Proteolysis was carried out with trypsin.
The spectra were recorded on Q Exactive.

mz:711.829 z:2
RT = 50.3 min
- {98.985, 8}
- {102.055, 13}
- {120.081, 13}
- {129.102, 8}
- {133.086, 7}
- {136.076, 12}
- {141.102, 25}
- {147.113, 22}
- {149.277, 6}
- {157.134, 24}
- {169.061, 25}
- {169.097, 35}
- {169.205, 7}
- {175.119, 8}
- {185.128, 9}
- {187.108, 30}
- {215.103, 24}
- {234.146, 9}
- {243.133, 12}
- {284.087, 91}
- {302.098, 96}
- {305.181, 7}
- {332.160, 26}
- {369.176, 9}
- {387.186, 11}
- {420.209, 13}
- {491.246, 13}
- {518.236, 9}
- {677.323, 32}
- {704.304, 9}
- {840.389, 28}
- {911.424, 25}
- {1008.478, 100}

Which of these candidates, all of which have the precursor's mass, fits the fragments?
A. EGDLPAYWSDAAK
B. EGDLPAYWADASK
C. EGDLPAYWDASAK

EGDLPAYWADASK (B).

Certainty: 99%
Assigned peaks:
y(1) +K: 147.11
y(2) +S: 234.15
y(3) +A: 305.18
y(4) +D: 420.21
y(5) +A: 491.25
y(6) +W: 677.32
y(7) +Y: 840.39
y(8) +A: 911.42
y(9) +P: 1008.48
b(3) +EGD: 302.10
y(1)-H2O: 129.10
b(2)-H2O: 169.06
b(3)-H2O: 284.09
a(1): 102.06
internal-PA-CO: 141.10
internal-PA: 169.10
internal-PAY: 332.16
internal-PAYW: 518.24
internal-PAYWAD: 704.30
immonium Y: 136.08